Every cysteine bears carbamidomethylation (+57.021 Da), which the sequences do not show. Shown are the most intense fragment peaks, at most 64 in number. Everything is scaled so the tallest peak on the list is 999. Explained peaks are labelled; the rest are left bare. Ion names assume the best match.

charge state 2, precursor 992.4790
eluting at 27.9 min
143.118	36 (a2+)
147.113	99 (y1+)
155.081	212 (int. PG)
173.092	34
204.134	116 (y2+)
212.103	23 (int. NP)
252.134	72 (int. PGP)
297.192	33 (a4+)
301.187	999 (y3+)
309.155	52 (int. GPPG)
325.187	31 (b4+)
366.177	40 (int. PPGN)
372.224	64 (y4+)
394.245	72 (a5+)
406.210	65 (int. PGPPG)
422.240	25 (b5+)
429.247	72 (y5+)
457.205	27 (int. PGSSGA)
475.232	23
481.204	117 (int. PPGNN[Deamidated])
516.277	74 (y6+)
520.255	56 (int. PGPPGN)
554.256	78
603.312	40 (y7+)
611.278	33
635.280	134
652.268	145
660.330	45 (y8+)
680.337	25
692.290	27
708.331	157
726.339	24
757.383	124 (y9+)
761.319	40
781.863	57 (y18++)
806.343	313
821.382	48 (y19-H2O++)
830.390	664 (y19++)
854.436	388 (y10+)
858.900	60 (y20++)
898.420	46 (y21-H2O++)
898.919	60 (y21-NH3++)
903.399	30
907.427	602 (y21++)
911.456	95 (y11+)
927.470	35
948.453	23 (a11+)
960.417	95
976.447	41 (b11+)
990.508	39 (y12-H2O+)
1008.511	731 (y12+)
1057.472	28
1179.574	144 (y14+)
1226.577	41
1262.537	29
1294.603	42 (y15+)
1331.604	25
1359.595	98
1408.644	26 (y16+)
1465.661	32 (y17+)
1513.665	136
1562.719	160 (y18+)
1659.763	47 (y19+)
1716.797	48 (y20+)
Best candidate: GLPGPPGNN[Deamidated]GNPGPPGSSGAPGK (prob. 98%)
PTMs: deamidation on N9; Intensity explained: 79%; Cleavages seen: 20 of 22; Measured neutral mass: 1982.943 Da

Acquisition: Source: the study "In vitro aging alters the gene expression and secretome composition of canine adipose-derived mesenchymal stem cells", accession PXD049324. In terms of species, the sample is from Canis lupus familiaris. The proteins underwent trypsin digestion. MS/MS acquired on Q Exactive Plus.